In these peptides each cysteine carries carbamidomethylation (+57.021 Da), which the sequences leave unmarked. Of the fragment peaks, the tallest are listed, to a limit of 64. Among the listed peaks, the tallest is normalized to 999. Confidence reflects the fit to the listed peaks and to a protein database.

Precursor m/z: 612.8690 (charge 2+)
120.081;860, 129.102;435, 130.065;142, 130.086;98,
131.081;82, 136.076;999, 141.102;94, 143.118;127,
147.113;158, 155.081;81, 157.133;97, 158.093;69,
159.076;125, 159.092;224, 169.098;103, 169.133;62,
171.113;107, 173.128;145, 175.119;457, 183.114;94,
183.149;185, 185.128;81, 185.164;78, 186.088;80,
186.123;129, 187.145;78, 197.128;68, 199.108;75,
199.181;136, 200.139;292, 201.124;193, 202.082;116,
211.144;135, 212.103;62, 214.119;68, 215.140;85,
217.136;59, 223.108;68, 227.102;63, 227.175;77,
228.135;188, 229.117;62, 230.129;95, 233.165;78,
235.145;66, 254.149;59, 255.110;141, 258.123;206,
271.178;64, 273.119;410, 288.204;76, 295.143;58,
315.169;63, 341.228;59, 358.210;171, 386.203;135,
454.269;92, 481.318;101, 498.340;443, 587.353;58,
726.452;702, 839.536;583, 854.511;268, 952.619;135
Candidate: ASNLLDIPLLR
Estimated probability: 99%
Precursor mass error: -0.3 ppm
Matched intensity: 34%
Observed mass: 1223.723 Da
Order taken from the database: A1-S2, D6-I7, P8-L9
Fragment annotation: [(175.119, "y1+"), (288.204, "y2+"), (498.340, "y4+"), (726.452, "y6+"), (839.536, "y7+"), (952.619, "y8+"), (159.076, "b2+"), (273.119, "b3+"), (386.203, "b4+"), (158.093, "y1-NH3+"), (271.178, "y2-NH3+"), (481.318, "y4-NH3+"), (255.110, "b3-H2O+"), (131.081, "a2+"), (358.210, "a4+"), (315.169, "internal-SNL")]

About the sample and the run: The peptides result from digestion with trypsin. The mass spectrometer used was Q Exactive HF, with HCD as the fragmentation method.